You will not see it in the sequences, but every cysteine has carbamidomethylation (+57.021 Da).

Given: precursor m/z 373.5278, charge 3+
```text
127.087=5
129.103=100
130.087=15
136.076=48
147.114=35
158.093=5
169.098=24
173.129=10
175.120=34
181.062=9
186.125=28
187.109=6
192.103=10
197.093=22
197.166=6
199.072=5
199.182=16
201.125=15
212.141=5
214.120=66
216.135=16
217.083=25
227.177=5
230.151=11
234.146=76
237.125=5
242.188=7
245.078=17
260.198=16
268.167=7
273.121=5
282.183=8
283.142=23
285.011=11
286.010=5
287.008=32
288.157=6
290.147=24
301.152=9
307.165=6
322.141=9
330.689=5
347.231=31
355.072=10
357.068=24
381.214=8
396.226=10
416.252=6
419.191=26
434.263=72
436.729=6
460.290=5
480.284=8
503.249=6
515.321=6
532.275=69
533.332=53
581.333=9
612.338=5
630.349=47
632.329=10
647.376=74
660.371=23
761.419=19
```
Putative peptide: IDETKLEDR (99%)
Elemental formula: C46H79N13O19 | Calculated mass: 1117.5615 Da | Precursor mass error: +0.0 ppm | Stretches of unproven order: D2-E3
Peak assignments: y1-NH3 (158.093); y1 (175.120); a2 (201.125); y2-NH3 (273.121); y2 (290.147); y5(2+) (330.689); y6(2+) (381.214); y3 (419.191); y7-H2O(2+) (436.729); y8(2+) (503.249); y4 (532.275); y5 (660.371); y6 (761.419)
Probably co-isolated: VNVSLSK (2+), giving y1 (147.114); b2 (214.120); y2 (234.146); y3 (347.231); y4 (434.263); y5 (533.332); y6 (647.376)

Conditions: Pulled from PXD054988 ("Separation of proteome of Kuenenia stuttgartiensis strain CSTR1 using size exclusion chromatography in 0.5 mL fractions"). The sample comes from Candidatus Kuenenia stuttgartensis. Experimental condition: run type: fraction series; strain: CSTR1; material: cell extract; extract: size exclusion fraction F3 (0.5 mL); fraction: F3. The proteins were cleaved with trypsin. Measured on Orbitrap Fusion (HCD).